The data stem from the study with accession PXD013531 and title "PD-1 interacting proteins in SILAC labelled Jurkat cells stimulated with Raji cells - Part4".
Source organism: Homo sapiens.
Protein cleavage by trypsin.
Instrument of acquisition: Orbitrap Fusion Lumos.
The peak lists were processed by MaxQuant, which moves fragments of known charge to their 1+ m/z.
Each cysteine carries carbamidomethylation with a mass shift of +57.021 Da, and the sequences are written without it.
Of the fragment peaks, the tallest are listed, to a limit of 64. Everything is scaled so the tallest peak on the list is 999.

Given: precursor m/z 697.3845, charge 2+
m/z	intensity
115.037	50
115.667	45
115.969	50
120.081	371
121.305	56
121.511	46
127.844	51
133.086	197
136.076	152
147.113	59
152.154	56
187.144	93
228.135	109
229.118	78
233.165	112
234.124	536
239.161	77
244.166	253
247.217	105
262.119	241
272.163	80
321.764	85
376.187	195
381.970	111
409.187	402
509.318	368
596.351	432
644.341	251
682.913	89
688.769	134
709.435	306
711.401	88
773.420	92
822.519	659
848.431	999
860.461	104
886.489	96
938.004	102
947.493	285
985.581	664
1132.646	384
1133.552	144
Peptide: NFFYIISPGVTK[Label:13C(6)15N(2)]
Match confidence: confident
Monoisotopic mass: 1392.7533 Da | Intensity explained: 51% | Taxon: Homo sapiens
Assignments: y5 at 509.32, y6 at 596.35, y7 at 709.44, y8 at 822.52, y9 at 985.58, y10 at 1132.65, b2 at 262.12, b3 at 409.19, a2 at 234.12, imm(F) at 120.08, imm(Y) at 136.08